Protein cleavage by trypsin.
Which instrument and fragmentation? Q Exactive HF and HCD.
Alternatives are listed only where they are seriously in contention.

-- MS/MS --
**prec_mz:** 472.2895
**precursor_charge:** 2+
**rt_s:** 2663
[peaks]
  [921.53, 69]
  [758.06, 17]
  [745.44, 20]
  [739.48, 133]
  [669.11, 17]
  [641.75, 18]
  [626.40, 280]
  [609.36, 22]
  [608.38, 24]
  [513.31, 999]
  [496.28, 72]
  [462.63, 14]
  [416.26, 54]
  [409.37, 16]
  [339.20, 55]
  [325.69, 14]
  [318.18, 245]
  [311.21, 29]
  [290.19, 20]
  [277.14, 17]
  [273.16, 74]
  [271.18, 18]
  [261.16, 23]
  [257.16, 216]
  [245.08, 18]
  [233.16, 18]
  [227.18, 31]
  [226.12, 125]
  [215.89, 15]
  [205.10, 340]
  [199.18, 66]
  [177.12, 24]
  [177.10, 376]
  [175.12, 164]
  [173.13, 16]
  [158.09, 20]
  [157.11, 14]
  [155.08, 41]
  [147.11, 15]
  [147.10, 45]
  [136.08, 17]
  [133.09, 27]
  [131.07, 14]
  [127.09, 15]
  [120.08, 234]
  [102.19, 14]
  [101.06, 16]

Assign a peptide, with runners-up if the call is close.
{"GFILPGAIR": 0.99}

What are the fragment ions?
175.12 y1, 416.26 y4, 513.31 y5, 257.16 y5²⁺, 626.40 y6, 739.48 y7, 205.10 b2, 318.18 b3, 157.11 y1-H2O, 158.09 y1-NH3, 271.18 y2-NH3, 496.28 y5-NH3, 177.10 a2, 290.19 a3, 127.09 PG-CO internal, 155.08 PG internal, 199.18 IL-CO internal, 226.12 PGA internal, 227.18 IL internal, 339.20 LPGA internal, 120.08 F immonium

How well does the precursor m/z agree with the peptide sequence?
With a calculated m/z of 472.2898, the error comes to -0.7 ppm.

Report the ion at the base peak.
The ion observed at m/z 513.31 is y5. It represents the last 5 residues (PGAIR), charge 1+.

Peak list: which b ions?
b2 and b3.

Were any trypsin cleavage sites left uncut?
None.